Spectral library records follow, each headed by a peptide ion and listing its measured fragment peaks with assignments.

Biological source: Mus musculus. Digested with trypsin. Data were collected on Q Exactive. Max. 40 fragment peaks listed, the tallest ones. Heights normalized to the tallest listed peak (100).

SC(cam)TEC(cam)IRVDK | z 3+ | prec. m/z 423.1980
88.040 / 9 <Imm-D>,
101.072 / 8,
102.056 / 20 <Imm-E>,
105.066 / 100,
120.081 / 12,
129.066 / 10,
129.103 / 38 <y1-H2O>,
130.087 / 26 <y1-NH3>,
131.082 / 23,
133.043 / 31 <Imm-C(cam)>,
140.071 / 11,
147.113 / 40 <y1>,
159.077 / 16,
171.077 / 9,
173.129 / 13,
175.119 / 22,
185.092 / 12,
187.071 / 9,
203.103 / 42,
213.034 / 15,
220.075 / 12 <a2>,
231.098 / 16,
248.070 / 15 <b2>,
262.140 / 8 <y2>,
303.178 / 18,
357.847 / 11,
395.716 / 16 <y6 2+>,
416.261 / 33,
451.232 / 15 <y7-H2O 2+>,
460.237 / 11 <y7 2+>,
510.762 / 15 <y8 2+>,
517.312 / 10 <y4>,
527.754 / 8,
630.389 / 14 <y5>,
644.318 / 10,
662.331 / 11,
773.368 / 9,
790.424 / 37 <y6>,
874.415 / 8,
919.467 / 9 <y7>
Match confidence: near certain, 99%